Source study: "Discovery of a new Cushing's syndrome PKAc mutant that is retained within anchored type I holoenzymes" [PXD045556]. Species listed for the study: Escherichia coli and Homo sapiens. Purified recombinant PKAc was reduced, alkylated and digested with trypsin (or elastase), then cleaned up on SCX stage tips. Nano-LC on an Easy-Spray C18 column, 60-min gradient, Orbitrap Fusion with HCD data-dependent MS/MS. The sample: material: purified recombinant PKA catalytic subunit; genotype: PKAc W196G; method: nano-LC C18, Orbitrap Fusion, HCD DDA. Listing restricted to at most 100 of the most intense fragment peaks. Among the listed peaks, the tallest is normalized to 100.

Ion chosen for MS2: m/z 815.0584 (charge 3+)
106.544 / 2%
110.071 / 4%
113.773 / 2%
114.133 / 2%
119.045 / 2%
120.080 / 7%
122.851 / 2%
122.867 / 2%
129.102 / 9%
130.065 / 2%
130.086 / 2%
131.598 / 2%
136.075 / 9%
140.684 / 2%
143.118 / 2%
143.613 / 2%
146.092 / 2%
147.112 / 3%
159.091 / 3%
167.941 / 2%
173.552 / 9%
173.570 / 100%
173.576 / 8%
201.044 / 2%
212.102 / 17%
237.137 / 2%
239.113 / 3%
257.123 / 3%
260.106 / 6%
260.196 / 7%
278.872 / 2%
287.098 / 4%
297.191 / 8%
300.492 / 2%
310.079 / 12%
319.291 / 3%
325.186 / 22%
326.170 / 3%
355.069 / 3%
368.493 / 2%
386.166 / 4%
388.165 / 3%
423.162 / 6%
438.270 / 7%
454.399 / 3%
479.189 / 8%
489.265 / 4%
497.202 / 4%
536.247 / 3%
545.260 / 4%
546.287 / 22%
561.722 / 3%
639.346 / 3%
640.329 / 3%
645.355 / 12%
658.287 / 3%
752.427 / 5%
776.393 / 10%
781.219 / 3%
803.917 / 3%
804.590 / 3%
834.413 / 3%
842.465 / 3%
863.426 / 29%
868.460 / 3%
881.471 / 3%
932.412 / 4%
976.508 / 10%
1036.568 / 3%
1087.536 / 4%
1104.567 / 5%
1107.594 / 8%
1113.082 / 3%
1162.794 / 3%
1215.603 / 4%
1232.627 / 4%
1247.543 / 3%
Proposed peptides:
  GAT(+79.97)LIGSGIETMQQISMVGNDLK	very high, 98%
PTMs: phosphorylation on T3
Formula: C99H172N27O38PS2
Theoretical neutral mass: 2442.1536 Da
Precursor mass error: -0.1 ppm
Cleavages seen: 13 of 22
Measured neutral mass: 2442.153 Da
Residues whose order the peaks leave open: G1-T3, G6-M12, N20-D21
Identified fragments: 863.426 y8 | 546.287 y5 | 325.186 b4-H3PO4 | 212.102 b3-H3PO4 | 645.355 y6 | 310.079 b3 | 776.393 y7 | 976.508 y9 | 129.102 y1-H2O | 260.196 y2 | 438.270 b5-H3PO4 | 423.162 b4 | 752.427 b9-H3PO4 | 1104.567 y10 | 1215.603 y11-NH3 | 386.166 int(VGND) | 1232.627 y11 | 1087.536 y10-NH3 | 489.265 y4 | 287.098 int(GND) | 388.165 int(MQQ) | 536.247 b5 | 881.471 b10-H3PO4 | 639.346 b8-H3PO4 | 147.112 y1 | 130.086 y1-NH3